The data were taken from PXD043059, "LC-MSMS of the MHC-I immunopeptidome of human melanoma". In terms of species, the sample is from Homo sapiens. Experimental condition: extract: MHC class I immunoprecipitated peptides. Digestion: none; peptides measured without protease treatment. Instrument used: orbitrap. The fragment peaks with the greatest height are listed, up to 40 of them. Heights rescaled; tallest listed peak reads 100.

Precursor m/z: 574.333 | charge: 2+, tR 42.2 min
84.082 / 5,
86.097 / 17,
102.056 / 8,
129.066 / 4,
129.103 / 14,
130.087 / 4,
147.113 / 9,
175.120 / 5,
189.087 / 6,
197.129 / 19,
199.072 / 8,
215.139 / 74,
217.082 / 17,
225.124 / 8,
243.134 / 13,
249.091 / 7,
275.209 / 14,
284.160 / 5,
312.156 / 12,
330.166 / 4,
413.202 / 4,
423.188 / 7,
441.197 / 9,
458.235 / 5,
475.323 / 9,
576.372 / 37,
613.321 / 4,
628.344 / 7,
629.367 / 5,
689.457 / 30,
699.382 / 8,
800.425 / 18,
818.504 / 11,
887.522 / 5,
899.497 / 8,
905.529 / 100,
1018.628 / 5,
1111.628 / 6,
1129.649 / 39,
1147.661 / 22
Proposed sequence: EISEITSIKK (0.99)
Modifications: none | Calculated mass: 1146.6496 Da | Bond coverage: 8 of 9 | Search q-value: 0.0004 | Source protein: Histone acetyltransferase KAT5 (KAT5, Q92993) | Species: Homo sapiens | Observed mass: 1146.651 Da | Residues whose order the peaks leave open: S7-I8
Matched peaks:
imm(K-NH3) 84.08
imm(L/I) 86.10
a1 102.06
y1-H2O 129.10
y1-NH3 130.09
y1 147.11
TS internal 189.09
SE-H2O internal 199.07
a2 215.14
SE internal 217.08
b2-H2O 225.12
b2 243.13
y2 275.21
b3-H2O 312.16
b3 330.17
b4-H2O 441.20
y4 475.32
y5 576.37
y6 689.46
y7 818.50
y8-H2O 887.52
y8 905.53
y9 1018.63
precursor 1147.66